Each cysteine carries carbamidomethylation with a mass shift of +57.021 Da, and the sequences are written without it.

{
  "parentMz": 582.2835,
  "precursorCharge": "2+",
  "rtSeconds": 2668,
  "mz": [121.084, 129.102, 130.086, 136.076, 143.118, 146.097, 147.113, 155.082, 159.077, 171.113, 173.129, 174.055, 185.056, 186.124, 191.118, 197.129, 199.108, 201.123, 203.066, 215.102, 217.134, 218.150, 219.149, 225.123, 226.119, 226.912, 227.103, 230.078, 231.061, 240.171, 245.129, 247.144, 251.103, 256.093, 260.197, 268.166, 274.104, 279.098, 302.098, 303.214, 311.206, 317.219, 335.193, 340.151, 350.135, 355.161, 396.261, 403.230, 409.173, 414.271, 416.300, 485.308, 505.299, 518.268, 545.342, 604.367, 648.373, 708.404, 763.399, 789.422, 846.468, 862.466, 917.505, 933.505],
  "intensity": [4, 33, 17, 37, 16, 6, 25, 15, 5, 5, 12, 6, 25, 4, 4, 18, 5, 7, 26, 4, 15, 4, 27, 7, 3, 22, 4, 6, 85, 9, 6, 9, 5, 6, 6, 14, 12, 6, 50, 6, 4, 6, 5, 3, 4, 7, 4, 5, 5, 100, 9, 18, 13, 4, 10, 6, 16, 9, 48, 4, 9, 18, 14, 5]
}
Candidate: DDAVDYAPGIK
Confidence: very strong
Modified residues: none | Molecular formula: C51H78N12O19 | Calculated monoisotopic mass: 1162.5506 Da | Error: +1.6 ppm | Share of listed intensity explained: 64% | Bond coverage: 9 of 10 | Protein match: Kinesin-like protein unc-104 (B6RJZ4) | Location: 887-897 | Order not shown by the fragments: none
Fragment matches: 129.102 [y1-H2O]; 130.086 [y1-NH3]; 136.076 [Imm-Y]; 143.118 [int. AV-CO]; 147.113 [y1]; 155.082 [int. PG]; 171.113 [int. AV]; 203.066 [a2]; 215.102 [int. VD]; 226.119 [int. APG]; 231.061 [b2]; 251.103 [int. DY-CO]; 260.197 [y2]; 268.166 [int. PGI]; 274.104 [a3]; 279.098 [int. DY]; 302.098 [b3]; 317.219 [y3]; 350.135 [int. DYA]; 396.261 [y4-H2O]; 414.271 [y4]; 485.308 [y5]; 648.373 [y6]; 763.399 [y7]; 862.466 [y8]; 933.505 [y9]

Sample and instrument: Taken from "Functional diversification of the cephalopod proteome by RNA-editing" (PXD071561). Sample from Doryteuthis pealeii. The study examines how extensive ADAR-mediated RNA editing in the squid Doryteuthis pealeii diversifies its proteome. Recoded peptides were measured by quantitative proteomics, together with acetylation, ADP-ribosylation and ubiquitin enrichments and matching abundance runs, to assess effects on protein stability, localization, modifications and activity. Digestion: trypsin. Data were collected with HCD fragmentation on Orbitrap Exploris 480.